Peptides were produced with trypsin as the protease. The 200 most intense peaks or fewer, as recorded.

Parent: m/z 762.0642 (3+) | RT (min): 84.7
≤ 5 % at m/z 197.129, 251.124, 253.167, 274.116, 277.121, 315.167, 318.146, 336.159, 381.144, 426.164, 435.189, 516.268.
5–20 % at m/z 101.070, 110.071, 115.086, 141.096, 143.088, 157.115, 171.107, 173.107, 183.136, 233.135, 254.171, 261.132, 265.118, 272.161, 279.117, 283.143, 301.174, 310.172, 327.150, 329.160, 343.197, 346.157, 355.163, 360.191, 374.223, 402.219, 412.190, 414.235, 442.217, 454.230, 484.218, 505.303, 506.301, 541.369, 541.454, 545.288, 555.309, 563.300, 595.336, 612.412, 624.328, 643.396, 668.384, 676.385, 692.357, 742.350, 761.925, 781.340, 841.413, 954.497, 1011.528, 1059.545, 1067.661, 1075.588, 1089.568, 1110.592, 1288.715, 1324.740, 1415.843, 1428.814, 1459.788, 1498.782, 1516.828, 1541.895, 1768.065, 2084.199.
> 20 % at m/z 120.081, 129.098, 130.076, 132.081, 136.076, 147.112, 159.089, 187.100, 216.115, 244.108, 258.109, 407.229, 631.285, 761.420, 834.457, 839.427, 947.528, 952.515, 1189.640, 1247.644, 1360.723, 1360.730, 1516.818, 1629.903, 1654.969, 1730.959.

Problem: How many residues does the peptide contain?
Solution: The peptide has 20 residues.

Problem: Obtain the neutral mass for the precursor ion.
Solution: By the relation M = (m/z − 1.00728) × 3, M is 2283.171 Da.

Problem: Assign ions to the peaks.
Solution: 244.108 [b2]; 407.229 [y3]; 120.081 [imm(F)]; 216.115 [a2]; 1247.644 [y11]; 136.076 [imm(Y)]; 1516.818 [y14]; 159.089 [imm(W)]; 947.528 [y17++]; 1730.959 [y16]; 1629.903 [y15]; 839.427 [y7]; 1360.723 [y12]; 147.112 [y1]; 952.515 [y8]; 1089.568 [y9]; 506.301 [y4]; 692.357 [y6]; 310.172 [y2]; 624.328 [y11++]; 110.071 [imm(H)]; 1459.788 [y13]; 412.190 [internal-FYT]; 1498.782 [y14-H2O]; 272.161 [internal-TLG]; 545.288 [y9++]; 265.118 [internal-YT]; 360.191 [internal-VPY]; 197.129 [internal-VP]

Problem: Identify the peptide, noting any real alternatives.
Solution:
* GWFYTLGVLGTHLFGEVPYK - confident